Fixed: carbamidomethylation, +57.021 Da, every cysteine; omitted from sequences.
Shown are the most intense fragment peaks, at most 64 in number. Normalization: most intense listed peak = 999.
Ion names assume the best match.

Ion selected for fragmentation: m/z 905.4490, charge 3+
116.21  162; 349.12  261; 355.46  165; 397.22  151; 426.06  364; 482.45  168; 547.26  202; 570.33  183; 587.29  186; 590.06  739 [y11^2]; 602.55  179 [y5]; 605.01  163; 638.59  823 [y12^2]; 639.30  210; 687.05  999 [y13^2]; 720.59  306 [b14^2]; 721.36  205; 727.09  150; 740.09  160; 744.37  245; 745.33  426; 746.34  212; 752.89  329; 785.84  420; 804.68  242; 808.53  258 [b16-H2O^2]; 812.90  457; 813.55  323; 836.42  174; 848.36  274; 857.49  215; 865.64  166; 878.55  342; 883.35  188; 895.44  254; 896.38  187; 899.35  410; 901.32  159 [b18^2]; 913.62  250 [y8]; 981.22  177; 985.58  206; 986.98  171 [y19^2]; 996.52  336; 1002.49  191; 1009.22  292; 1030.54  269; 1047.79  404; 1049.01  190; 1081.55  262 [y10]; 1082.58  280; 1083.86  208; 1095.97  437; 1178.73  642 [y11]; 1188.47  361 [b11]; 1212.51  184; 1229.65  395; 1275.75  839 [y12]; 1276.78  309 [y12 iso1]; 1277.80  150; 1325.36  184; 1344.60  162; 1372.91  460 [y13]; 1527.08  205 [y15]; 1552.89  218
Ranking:
  CPSVPTTENSDPGPPPPAPTLVINEK - 90%
Mods: only the fixed ones
Elemental formula: C118H188N30O41S
Calculated mass: 2713.3269 Da
Precursor mass error: -0.6 ppm
Explained intensity: 37%
Source protein: DNA-directed RNA polymerase III subunit RPC3 (POLR3C, Q9BUI4)
Protein's organism: Homo sapiens
Precursor neutral mass: 2713.325 Da

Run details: The sample derives from Homo sapiens. Proteins were cut into peptides with trypsin. Recorded with HCD fragmentation (instrument: Orbitrap Eclipse). Fragment masses are of low resolution, good to about 0.5 m/z.